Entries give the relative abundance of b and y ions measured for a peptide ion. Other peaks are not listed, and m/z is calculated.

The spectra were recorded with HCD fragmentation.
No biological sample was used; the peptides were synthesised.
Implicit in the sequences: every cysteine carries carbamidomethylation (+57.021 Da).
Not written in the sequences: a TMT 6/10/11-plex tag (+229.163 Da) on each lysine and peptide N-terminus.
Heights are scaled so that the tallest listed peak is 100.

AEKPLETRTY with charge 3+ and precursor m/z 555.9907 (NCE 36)
182.081 10 y1
283.129 10 y2
301.207 10 b1
394.258 33 b3²⁺
430.250 14 b2
499.326 33 b5²⁺
540.278 62 y4
563.847 100 b6²⁺
614.371 19 b7²⁺
618.861 19 y8²⁺
683.382 14 y9²⁺
879.457 24 y7

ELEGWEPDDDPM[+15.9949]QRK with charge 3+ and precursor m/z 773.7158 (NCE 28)
330.721 7 y3²⁺
359.213 27 b1
376.276 15 y1
452.765 100 y5²⁺
472.297 17 b2
510.279 12 y6²⁺
567.792 5 y7²⁺
601.339 32 b3
658.361 24 b4
673.832 5 y9²⁺
844.440 29 b5
904.524 2 y5
973.483 49 b6
1185.562 12 b8
1300.589 15 b9
1415.616 46 b10

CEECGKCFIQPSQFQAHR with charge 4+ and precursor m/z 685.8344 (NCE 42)
175.119 72 y1
312.178 11 y2
383.215 18 y3
390.201 26 b1
511.274 18 y4
519.243 41 b2
611.802 100 b6²⁺
648.286 43 b3
658.342 34 y5
691.817 78 b7²⁺
765.351 46 b8²⁺
786.401 20 y6
821.893 14 b9²⁺
873.433 26 y7
885.922 9 b10²⁺
934.449 4 b11²⁺
970.485 65 y8
1098.544 6 y9

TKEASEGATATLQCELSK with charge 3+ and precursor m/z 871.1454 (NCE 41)
331.218 7 b1
344.742 6 b2²⁺
376.276 56 y1
409.263 23 b3²⁺
444.781 16 b4²⁺
463.308 85 y2
552.819 42 b6²⁺
576.392 57 y3
581.329 96 b7²⁺
616.848 100 b8²⁺
667.372 76 b9²⁺
688.476 7 b2
702.890 47 b10²⁺
705.434 33 y4
753.414 26 b11²⁺
817.518 13 b3
865.465 48 y5
888.555 8 b4
975.588 10 b5
993.524 17 y6
1104.630 7 b6
1106.608 8 y7
1161.652 13 b7
1207.655 7 y8
1232.689 9 b8
1333.736 6 b9

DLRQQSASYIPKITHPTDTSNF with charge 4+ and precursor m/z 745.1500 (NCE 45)
166.086 27 y1
280.129 8 y2
307.695 20 b3²⁺
345.197 98 b1
371.724 14 b4²⁺
435.753 12 b5²⁺
458.281 18 b2
479.269 22 b6²⁺
497.266 5 y11³⁺
514.788 29 b7²⁺
558.304 100 b8²⁺
614.382 11 b3
616.024 62 b12³⁺
639.836 89 b9²⁺
653.719 26 b13³⁺
687.402 12 b14³⁺
696.378 39 b10²⁺
733.088 8 b15³⁺
742.441 7 b4
744.904 7 b11²⁺
923.533 10 b12²⁺
1115.601 10 b8
1278.664 14 b9
1349.732 4 b20²⁺
1391.748 11 b10

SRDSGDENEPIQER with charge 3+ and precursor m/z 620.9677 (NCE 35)
175.119 41 y1
294.669 16 b3²⁺
304.162 8 y2
321.682 15 y5²⁺
366.696 4 b5²⁺
424.209 100 b6²⁺
432.220 11 y3
488.730 19 b7²⁺
545.304 10 y4
545.752 32 b8²⁺
588.330 14 b3
610.273 65 b9²⁺
642.357 68 y5
658.799 23 b10²⁺
715.341 24 b11²⁺
771.400 8 y6
779.371 10 b12²⁺
843.892 14 b13²⁺
847.411 5 b6
885.442 11 y7
1014.485 24 y8
1273.566 5 y11

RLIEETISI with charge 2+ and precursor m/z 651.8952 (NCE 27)
132.102 6 y1
219.134 41 y2
332.218 2 y3
371.245 8 b4²⁺
435.766 13 b5²⁺
486.290 34 b6²⁺
542.832 100 b7²⁺
586.348 97 b8²⁺
612.439 3 b3
741.482 3 b4
870.525 4 b5
971.572 11 b6
1084.656 21 b7
1171.688 3 b8

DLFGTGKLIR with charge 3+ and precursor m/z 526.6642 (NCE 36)
175.119 93 y1
288.203 6 y2
345.197 43 b1
401.287 3 y3
408.287 9 y5²⁺
458.281 35 b2
458.811 4 y6²⁺
487.321 15 y7²⁺
560.856 20 y8²⁺
589.353 100 b7²⁺
605.350 20 b3
617.398 78 y9²⁺
645.895 99 b8²⁺
662.371 17 b4
702.437 78 b9²⁺
763.419 4 b5
815.566 4 y5
973.636 8 y7
1120.704 5 y8